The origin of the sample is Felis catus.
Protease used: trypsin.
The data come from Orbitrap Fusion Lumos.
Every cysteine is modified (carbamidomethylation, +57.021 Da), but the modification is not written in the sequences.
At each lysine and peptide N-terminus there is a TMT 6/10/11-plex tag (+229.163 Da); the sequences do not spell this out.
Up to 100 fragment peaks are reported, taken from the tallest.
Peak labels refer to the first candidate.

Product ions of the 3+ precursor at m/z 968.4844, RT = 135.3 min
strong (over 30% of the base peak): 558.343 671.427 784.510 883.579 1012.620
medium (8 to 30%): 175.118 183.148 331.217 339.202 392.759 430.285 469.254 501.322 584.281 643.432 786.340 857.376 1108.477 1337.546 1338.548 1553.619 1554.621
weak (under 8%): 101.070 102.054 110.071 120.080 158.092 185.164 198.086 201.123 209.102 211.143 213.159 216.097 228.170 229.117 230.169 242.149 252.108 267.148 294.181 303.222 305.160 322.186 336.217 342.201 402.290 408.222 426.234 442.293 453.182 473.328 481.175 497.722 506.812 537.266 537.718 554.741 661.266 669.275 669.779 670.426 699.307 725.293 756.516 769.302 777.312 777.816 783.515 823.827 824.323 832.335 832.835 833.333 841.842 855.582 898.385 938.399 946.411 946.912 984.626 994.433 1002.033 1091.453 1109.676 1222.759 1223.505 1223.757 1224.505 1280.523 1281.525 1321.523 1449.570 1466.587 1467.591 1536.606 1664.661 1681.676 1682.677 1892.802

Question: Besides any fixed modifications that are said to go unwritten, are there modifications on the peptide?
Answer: The answer is no.

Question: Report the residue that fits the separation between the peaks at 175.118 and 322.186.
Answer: Taking the difference yields 147.068, in agreement with phenylalanine (F), residue mass 147.068.

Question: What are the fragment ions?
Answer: 175.12: y1; 322.19: y2; 469.25: y3; 584.28: y4; 699.31: y5; 786.34: y6; 857.38: y7; 994.43: y8; 497.72: y8(2+); 1108.48: y9; 554.74: y9(2+); 1223.51: y10; 1280.52: y11; 1337.55: y12; 669.28: y12(2+); 1466.59: y13; 1553.62: y14; 777.31: y14(2+); 1681.68: y15; 946.41: y17(2+); 331.22: b1; 430.29: b2; 501.32: b3; 558.34: b4; 671.43: b5; 784.51: b6; 883.58: b7; 1012.62: b8; 1109.68: b9; 1222.76: b10; 158.09: y1-17; 305.16: y2-17; 1091.45: y9-17; 1449.57: y13-17; 1536.61: y14-17; 1664.66: y15-17; 832.34: y15-18(2+); 832.84: y15-17(2+); 303.22: a1; 402.29: a2; 473.33: a3; 643.43: a5; 756.52: a6; 855.58: a7; 984.63: a8; 183.15: PI-28 internal; 185.16: IV-28 internal; 198.09: QS-18 internal; 201.12: VE-28 internal; 209.10: HA internal; 211.14: PI internal; 213.16: IV internal; 216.10: QS internal; 229.12: VE internal; 242.15: IQ internal; 252.11: NH internal; 339.20: PIQ internal; 342.20: IVE internal; 426.23: PIQS internal; 101.07: immonium Q; 102.05: immonium E; 110.07: immonium H; 120.08: immonium F; 230.17: intact tag; 669.78: y12(2+) iso1; 833.33: y15-17(2+) iso1; 946.91: y17(2+) iso1; 1223.76: b10 iso1; 1224.51: y10 iso1; 1281.53: y11 iso1; 1338.55: y12 iso1; 1467.59: y13 iso1; 1554.62: y14 iso1; 1682.68: y15 iso1

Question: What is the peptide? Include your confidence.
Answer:
  TVAGIIVEPIQSEGGDNHASDDFFR	0.99